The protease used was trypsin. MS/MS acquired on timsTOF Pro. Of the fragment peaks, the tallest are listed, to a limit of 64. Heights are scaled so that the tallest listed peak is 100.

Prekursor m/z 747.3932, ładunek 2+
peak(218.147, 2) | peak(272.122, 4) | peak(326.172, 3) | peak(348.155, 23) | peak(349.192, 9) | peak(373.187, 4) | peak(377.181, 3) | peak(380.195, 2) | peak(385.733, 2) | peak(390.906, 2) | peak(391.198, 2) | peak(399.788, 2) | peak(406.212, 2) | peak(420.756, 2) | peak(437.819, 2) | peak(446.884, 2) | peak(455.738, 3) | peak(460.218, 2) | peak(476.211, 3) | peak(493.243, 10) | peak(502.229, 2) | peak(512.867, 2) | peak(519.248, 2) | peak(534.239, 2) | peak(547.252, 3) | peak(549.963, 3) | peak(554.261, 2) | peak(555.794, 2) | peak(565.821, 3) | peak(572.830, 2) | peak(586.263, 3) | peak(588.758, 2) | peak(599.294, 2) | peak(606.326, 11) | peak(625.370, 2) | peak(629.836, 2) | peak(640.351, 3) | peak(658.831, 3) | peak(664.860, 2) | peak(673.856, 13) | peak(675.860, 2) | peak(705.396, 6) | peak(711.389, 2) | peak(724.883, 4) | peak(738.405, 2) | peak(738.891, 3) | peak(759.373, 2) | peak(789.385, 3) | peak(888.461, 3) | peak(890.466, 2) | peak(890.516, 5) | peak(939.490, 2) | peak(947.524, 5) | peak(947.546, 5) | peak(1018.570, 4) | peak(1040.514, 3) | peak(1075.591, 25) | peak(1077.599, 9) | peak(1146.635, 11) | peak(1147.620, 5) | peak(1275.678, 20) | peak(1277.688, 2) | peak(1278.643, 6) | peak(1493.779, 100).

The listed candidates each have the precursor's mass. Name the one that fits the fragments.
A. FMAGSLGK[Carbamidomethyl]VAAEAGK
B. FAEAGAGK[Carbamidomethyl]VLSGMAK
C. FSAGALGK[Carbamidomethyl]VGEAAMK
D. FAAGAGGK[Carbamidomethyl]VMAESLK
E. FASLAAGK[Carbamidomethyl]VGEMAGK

Best fit: B
The matched b and y ions number 2 for A, 18 for B, 3 for C, 3 for D and 3 for E.

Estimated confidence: probable, 90%
Fragment matches:
  218.15 y2
  349.19 y3
  406.21 y4
  493.24 y5
  606.33 y6
  705.40 y7
  890.52 y8
  947.52 y9
  1018.57 y10
  1075.59 y11
  1146.64 y12
  1275.68 y13
  673.86 y14^2
  348.16 b3
  476.21 b5
  547.25 b6
  789.39 b8
  888.46 b9
  629.84 y13-NH3^2
  664.86 y14-H2O^2
  586.26 b7-H2O
  738.89 precursor-NH3^2
  1493.78 precursor
  272.12 int. AEA